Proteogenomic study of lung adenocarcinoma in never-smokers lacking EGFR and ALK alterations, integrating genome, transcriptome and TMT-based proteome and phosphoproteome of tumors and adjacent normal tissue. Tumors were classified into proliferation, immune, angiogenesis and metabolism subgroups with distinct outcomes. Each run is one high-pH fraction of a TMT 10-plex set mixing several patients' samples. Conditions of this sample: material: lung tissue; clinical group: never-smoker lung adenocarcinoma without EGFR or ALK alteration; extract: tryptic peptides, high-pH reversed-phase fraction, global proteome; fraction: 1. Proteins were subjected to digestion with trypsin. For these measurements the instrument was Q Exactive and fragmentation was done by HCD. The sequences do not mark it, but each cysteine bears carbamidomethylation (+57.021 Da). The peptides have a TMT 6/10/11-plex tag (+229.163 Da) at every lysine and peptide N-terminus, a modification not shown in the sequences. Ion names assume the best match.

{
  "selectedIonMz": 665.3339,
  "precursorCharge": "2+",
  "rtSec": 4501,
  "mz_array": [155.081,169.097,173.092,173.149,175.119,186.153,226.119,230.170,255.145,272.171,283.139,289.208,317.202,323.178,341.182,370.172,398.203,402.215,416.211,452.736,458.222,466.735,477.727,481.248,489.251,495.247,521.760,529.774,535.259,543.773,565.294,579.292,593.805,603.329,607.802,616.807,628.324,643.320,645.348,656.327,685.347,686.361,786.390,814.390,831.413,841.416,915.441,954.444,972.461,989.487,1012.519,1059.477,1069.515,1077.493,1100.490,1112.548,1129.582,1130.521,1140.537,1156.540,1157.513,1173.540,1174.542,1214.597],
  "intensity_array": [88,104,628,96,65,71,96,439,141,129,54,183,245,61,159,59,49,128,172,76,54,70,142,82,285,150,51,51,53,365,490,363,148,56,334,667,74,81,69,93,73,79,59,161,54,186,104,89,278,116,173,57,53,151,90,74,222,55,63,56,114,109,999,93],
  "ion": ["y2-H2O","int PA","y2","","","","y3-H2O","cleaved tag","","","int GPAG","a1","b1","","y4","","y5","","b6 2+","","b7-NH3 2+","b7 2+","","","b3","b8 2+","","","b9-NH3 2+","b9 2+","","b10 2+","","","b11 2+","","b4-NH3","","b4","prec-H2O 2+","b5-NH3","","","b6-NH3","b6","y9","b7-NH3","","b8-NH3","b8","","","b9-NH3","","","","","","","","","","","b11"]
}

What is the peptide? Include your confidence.
#1 SGDRGETGPAGP [99%]

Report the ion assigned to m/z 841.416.
m/z 841.416 is identified as y9, representing the last 9 residues (RGETGPAGP), charge 1+.

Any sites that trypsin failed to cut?
The peptide has 1, after R4.